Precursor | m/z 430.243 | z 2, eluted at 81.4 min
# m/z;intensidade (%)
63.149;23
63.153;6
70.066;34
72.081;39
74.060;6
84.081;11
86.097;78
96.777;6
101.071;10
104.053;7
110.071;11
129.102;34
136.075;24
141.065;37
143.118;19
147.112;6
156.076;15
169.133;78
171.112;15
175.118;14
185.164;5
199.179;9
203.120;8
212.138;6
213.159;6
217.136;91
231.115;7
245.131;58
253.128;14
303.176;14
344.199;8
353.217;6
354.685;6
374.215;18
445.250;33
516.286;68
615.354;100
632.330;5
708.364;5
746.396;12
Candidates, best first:
- LMVAAAGAR, 99%
Modifications: none | Chemical formula: C36H66N12O10S | Explained intensity: 62% | Order not fixed by the main ion series: G7-A8
Ions assigned: imm(V) 72.081 | imm(L/I) 86.097 | imm(M) 104.053 | int VA-28 143.118 | int VA 171.112 | y1 175.118 | int MV-28 203.120 | a2 217.136 | int MV 231.115 | b2 245.131 | y3 303.176 | b3 344.199 | y4 374.215 | y5 445.250 | y6 516.286 | y7 615.354 | y8 746.396

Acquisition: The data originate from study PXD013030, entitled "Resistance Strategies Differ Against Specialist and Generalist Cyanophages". Conditions of this sample: organism: Synechococcus; treatment: cyanophage infection. Enzyme used for proteolysis: trypsin. The fragmentation method was HCD, and the measurements were made on Q Exactive.